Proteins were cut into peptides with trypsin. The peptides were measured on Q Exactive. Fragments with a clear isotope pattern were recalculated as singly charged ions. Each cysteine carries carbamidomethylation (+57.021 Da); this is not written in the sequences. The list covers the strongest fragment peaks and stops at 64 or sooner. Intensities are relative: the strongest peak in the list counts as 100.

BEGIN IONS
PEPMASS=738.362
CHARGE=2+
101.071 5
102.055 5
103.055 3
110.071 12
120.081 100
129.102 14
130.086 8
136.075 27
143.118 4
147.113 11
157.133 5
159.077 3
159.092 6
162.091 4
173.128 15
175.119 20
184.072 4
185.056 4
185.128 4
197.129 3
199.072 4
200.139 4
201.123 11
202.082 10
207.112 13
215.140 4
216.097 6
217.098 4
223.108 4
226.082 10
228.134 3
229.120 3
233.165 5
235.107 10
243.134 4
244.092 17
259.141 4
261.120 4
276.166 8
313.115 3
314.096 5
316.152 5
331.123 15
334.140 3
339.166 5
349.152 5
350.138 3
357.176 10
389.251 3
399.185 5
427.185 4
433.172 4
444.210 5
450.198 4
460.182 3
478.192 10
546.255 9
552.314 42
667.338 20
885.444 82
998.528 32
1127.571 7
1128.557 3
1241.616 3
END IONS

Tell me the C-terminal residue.
Arginine (R).

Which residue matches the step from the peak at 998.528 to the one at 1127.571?
Between the peaks lies a gap of 129.043, matching glutamate (E), for which the residue mass is 129.043.

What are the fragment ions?
175.119 = y1 +R, 276.166 = y2 +T, 389.251 = y3 +L, 552.314 = y4 +Y, 667.338 = y5 +D, 885.444 = y7 +FA, 998.528 = y8 +L, 1127.571 = y9 +E, 1241.616 = y10 +N, 235.107 = b2 +FS, 349.152 = b3 +N, 478.192 = b4 +E, 259.141 = y2-NH3, 217.098 = b2-H2O, 460.182 = b4-H2O, 207.112 = a2, 450.198 = a4, 184.072 = int. SN-H2O, 197.129 = int. LT-H2O, 202.082 = int. SN, 215.140 = int. LT, 216.097 = int. NE-CO, 226.082 = int. NE-H2O, 243.134 = int. EL, 244.092 = int. NE, 313.115 = int. SNE-H2O, 331.123 = int. SNE, 334.140 = int. FAD, 339.166 = int. NEL-H2O, 357.176 = int. NEL, 444.210 = int. SNEL, 102.055 = Imm-E, 120.081 = Imm-F, 136.075 = Imm-Y

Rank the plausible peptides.
FSNELFADYLTR
Probability: 0.99